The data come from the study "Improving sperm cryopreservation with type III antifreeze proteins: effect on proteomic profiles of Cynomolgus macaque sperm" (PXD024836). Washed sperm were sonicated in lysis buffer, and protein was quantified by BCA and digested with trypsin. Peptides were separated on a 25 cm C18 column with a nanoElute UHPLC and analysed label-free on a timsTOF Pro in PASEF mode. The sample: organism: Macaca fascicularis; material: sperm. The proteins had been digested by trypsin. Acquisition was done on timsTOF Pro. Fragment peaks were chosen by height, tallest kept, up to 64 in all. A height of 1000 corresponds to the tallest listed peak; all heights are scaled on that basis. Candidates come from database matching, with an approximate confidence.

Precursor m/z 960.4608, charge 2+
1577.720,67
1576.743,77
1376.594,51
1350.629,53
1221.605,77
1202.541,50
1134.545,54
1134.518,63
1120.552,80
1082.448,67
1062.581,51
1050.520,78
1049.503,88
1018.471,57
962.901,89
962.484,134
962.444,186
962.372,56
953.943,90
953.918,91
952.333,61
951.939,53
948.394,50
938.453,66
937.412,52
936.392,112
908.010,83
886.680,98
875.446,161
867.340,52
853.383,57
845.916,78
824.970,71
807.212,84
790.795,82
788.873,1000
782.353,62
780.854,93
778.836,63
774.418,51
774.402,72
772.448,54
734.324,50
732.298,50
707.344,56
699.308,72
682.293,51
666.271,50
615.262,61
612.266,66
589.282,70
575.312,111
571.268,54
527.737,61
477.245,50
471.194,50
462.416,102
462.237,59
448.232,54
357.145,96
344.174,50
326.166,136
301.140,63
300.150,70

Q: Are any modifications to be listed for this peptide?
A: No modification to report.

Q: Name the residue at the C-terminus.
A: Lysine, i.e. K.

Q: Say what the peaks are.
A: 788.873 -> y14++; 875.446 -> y7; 326.166 -> b3-H2O; 962.484 -> y8; 575.312 -> y4; 1049.503 -> y9; 1120.552 -> y10; 1576.743 -> y14; 1221.605 -> y11; 699.308 -> b6; 782.353 -> b7-H2O; 462.237 -> y3; 853.383 -> b8-H2O; 951.939 -> p-NH3++; 1350.629 -> y12; 774.418 -> y6; 344.174 -> b3

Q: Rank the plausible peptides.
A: ETIPEETASSTAQLWEK
Assignment confidence: high, 99%

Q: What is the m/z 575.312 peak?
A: You are looking at y4 at m/z 575.312, which corresponds to the last 4 residues (LWEK), charge 1+.

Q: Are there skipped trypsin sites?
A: None present.

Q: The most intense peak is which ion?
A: The signal at m/z 788.873 corresponds to y14++, namely the last 14 residues (PEETASSTAQLWEK), charge 2+.

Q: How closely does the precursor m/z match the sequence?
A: -4.7 ppm, based on a calculated m/z of 960.4653.